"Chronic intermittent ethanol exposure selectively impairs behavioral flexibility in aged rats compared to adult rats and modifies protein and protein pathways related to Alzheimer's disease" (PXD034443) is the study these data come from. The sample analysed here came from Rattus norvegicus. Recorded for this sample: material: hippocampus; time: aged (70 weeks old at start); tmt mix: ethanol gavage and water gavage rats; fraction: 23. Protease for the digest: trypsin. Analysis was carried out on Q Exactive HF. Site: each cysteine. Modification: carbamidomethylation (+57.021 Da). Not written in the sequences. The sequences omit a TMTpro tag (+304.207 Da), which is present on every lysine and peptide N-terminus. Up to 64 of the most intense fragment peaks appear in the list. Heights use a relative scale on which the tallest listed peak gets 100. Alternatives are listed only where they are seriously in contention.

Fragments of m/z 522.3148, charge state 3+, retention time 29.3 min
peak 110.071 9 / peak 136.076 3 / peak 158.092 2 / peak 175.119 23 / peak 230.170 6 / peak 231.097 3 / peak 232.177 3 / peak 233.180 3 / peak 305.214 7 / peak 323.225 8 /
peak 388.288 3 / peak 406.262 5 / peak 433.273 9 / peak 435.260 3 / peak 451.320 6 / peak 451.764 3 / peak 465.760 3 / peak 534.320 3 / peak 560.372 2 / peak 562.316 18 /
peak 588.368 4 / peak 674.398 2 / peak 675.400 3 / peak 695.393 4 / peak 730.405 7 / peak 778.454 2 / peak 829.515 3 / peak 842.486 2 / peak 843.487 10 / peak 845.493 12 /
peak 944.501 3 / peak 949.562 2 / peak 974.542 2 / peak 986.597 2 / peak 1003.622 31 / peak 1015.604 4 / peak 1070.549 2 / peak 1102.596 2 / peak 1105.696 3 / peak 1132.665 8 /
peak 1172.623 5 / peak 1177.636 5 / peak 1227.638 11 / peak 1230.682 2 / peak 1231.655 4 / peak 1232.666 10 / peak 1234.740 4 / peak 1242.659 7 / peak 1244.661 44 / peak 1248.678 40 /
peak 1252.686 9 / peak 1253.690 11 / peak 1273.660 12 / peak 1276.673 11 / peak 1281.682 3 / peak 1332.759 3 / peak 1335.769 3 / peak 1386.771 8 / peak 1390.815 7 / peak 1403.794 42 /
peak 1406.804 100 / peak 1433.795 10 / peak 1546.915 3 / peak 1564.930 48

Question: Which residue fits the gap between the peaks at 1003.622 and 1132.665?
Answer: The gap amounts to 129.043; the matching residue is glutamate (E) at residue mass 129.043.

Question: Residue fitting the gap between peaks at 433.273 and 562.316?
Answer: Here the gap is 129.043, a match for glutamate (E) with its residue mass of 129.043.

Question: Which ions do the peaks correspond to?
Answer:
  175.119 y1
  1003.622 y6
  1132.665 y7
  433.273 b1
  562.316 b2
  730.405 b4
  843.487 b5
  1390.815 b7
  158.092 y1-NH3
  986.597 y6-NH3
  534.320 a2
  1564.930 parent
  305.214 whole tag

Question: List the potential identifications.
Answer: QEPAIKDR 0.99